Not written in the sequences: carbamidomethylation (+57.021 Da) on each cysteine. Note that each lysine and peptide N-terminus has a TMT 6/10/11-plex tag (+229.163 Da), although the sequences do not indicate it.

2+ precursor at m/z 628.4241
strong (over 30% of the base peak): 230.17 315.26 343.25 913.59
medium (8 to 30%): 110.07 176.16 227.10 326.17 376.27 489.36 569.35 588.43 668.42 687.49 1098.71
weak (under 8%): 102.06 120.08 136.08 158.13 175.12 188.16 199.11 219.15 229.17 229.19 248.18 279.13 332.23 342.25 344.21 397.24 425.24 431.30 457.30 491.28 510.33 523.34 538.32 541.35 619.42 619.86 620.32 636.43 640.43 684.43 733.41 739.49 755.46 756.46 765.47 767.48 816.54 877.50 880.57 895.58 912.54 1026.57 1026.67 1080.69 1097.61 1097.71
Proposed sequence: LPEVVLK (99%)
Calculated monoisotopic mass: 1254.8317 Da; Matched intensity: 78%; Bonds covered: 6 of 6; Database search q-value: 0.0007; From protein: phosphoserine transaminase (NEMVEDRAFT_v1g206542, A7S471); Order not shown by the fragments: none
Fragment matches:
102.06  immonium E
199.11  internal-PE-CO
227.10  internal-PE
230.17  whole tag
315.26  a1
326.17  internal-PEV
343.25  b1
376.27  y1
425.24  internal-PEVV
457.30  y6(2+)
489.36  y2
538.32  internal-PEVVL
541.35  a3
569.35  b3
588.43  y3
619.42  precursor-H2O(2+)
640.43  a4
668.42  b4
687.49  y4
739.49  a5
767.48  b5
816.54  y5
880.57  b6
895.58  y6-H2O
913.59  y6

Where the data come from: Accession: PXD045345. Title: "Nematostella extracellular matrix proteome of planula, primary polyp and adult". The sample was obtained from Nematostella vectensis. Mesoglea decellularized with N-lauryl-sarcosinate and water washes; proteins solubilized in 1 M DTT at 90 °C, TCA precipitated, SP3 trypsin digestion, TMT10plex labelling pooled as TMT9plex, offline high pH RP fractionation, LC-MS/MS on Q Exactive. For digestion, trypsin was used. The experiment used Q Exactive as its mass spectrometer.